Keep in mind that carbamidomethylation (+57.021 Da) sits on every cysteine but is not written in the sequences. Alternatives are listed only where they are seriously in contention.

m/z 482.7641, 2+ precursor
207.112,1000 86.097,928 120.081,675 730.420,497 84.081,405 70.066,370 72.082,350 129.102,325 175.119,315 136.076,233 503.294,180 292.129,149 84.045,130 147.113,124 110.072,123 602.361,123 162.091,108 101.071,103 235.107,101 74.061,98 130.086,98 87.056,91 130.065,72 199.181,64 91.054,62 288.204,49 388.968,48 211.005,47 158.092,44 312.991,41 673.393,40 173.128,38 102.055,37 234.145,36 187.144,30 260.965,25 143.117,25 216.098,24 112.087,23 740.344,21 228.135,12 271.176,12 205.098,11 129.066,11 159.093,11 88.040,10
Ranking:
- SFGAVSQLR, 0.99
PTMs: none
Formula: C42H69N13O13
Mass error: -0.1 ppm
Matched intensity: 65%
Bond coverage: 6 of 8
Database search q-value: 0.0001
Peak assignments: 175.119 -> y1 | 288.204 -> y2 | 503.294 -> y4 | 602.361 -> y5 | 673.393 -> y6 | 730.420 -> y7 | 235.107 -> b2 | 292.129 -> b3 | 158.092 -> y1-NH3 | 271.176 -> y2-NH3 | 207.112 -> a2 | 129.066 -> internal GA | 205.098 -> internal FG | 216.098 -> internal SQ | 228.135 -> internal GAV | 72.082 -> Imm-V | 84.045 -> Imm-Q-NH3 | 86.097 -> Imm-L/I | 101.071 -> Imm-Q | 112.087 -> Imm-R-NH3 | 120.081 -> Imm-F

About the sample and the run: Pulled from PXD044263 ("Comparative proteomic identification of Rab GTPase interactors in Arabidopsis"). The sample under study is from Arabidopsis thaliana. Liquid-grown seedling roots treated with NAA; DTSSP crosslinking, microsome solubilisation in CHAPS, anti-GFP magnetic bead co-IP; short SDS-PAGE, in-gel trypsin digestion; C18 nanoLC 60 min gradient, Q Exactive HF, top-12 HCD. The sample: strain: Col-0; material: roots; treatment: naphthyl acetic acid; dose: 5 µM; time: 3 days after treatment (17 days growth); medium: 0.3x Murashige and Skoog, 1% sucrose, liquid; extract: anti-GFP co-immunoprecipitation of crosslinked microsomes. Protein cleavage by trypsin.